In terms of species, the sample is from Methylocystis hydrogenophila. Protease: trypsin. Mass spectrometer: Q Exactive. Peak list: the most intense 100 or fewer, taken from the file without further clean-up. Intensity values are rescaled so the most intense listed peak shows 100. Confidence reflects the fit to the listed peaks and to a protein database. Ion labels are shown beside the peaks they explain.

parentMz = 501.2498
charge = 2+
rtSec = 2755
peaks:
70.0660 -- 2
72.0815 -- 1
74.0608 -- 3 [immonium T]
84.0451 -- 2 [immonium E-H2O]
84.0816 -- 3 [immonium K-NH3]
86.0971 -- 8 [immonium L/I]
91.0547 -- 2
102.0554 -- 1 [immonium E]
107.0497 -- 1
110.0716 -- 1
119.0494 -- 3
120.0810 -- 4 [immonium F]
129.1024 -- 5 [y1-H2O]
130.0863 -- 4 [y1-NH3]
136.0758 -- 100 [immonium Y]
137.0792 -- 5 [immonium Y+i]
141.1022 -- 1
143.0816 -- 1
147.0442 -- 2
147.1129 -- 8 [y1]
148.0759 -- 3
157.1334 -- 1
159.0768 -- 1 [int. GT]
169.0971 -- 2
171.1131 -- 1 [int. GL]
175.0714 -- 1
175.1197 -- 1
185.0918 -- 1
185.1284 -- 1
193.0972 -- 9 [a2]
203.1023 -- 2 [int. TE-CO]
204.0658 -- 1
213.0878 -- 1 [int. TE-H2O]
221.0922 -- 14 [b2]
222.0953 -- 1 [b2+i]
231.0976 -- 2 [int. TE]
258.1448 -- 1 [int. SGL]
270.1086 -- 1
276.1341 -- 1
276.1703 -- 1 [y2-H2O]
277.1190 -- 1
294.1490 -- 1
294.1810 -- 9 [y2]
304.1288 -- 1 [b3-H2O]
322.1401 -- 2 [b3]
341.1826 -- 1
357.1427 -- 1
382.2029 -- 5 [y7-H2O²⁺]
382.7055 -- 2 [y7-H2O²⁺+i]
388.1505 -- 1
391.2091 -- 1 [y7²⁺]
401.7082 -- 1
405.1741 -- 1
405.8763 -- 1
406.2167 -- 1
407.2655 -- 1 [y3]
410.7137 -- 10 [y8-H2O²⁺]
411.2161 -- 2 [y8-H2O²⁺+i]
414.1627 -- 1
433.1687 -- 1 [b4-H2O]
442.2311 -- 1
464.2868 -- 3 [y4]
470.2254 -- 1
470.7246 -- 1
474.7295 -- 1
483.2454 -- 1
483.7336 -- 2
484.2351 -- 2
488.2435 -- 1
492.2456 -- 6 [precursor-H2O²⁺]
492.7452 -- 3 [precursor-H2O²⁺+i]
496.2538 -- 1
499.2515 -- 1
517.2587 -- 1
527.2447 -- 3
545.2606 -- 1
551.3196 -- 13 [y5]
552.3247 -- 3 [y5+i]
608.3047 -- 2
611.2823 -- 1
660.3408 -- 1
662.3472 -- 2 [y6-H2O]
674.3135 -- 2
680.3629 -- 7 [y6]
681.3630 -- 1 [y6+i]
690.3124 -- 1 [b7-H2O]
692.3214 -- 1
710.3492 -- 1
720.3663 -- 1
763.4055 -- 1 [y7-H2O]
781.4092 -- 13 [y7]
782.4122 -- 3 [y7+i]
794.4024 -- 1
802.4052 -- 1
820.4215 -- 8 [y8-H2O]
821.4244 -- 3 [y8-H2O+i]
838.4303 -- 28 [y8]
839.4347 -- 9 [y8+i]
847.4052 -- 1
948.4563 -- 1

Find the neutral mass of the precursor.
That works out to 1000.485 Da: (m/z − 1.00728) × 2.

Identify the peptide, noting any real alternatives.
YGTESGLFK
Confidence: secure

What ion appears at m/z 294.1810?
The ion y2 accounts for m/z 294.1810: the last 2 residues (FK), charge 1+.